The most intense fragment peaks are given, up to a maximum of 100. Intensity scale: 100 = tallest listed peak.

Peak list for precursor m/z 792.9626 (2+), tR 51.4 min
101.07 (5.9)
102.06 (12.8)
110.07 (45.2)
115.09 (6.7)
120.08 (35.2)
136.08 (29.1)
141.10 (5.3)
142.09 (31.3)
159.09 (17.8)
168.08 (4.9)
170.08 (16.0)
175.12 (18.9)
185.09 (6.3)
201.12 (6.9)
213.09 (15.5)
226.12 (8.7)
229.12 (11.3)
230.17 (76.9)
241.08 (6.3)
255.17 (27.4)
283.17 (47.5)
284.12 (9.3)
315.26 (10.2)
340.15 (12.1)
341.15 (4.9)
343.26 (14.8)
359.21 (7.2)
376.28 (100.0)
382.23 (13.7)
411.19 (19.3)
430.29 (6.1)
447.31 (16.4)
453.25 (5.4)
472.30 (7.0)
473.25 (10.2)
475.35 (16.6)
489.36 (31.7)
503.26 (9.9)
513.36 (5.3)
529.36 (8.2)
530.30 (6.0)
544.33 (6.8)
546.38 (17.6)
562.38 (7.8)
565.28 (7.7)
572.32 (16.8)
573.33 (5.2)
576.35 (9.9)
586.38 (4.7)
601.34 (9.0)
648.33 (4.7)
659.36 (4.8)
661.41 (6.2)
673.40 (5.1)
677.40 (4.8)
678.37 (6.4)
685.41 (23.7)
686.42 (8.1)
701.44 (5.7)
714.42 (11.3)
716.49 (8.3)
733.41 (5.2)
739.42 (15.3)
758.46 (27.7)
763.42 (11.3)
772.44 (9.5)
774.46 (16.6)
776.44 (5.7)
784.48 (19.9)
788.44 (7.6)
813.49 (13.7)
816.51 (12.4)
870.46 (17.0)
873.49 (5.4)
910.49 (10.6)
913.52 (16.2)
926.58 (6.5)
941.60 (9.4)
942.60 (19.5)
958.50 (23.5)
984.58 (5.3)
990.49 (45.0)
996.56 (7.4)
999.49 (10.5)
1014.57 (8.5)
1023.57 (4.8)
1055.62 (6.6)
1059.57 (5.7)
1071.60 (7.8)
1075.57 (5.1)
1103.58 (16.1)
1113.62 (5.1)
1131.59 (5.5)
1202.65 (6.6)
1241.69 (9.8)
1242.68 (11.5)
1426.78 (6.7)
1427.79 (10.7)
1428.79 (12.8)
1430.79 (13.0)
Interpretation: [TMT6plex]-LEELVLENAGLR
Confidence: probable, 90%
Mods: a TMT 6/10/11-plex tag on the N-terminus
Molecular formula: C67[13C]4H122N17[15N]O22
Monoisotopic mass: 1583.9086 Da
Mass error: +1.3 ppm
Cleavages seen: 8 of 11
Source protein: F-actin-uncapping protein LRRC16A (CARMIL1, Q5VZK9)
Protein positions: 248-259
Species: Homo sapiens
Neutral mass: 1583.911 Da
Order not fixed by the main ion series: N8-L11
Annotated peaks: y(1) = 175.12, y(5) = 530.30, y(6) = 659.36, y(7) = 772.44, y(9) = 984.58, y(10) = 1113.62, y(11) = 1242.68, b(1) = 343.26, b(2) = 472.30, b(3) = 601.34, b(4) = 714.42, b(5) = 813.49, b(6) = 926.58, b(7) = 1055.62, a(1) = 315.26, Imm-E = 102.06, tag ion = 230.17

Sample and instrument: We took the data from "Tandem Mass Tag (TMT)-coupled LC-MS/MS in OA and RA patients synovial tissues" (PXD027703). Origin (species): Homo sapiens. The sample: run type: fraction series; material: synovial tissue; mixed groups: rheumatoid arthritis pools and osteoarthritis pools; extract: high pH reversed-phase peptide fraction. Cleaved with trypsin. Fragmentation by HCD; spectra measured on Q Exactive.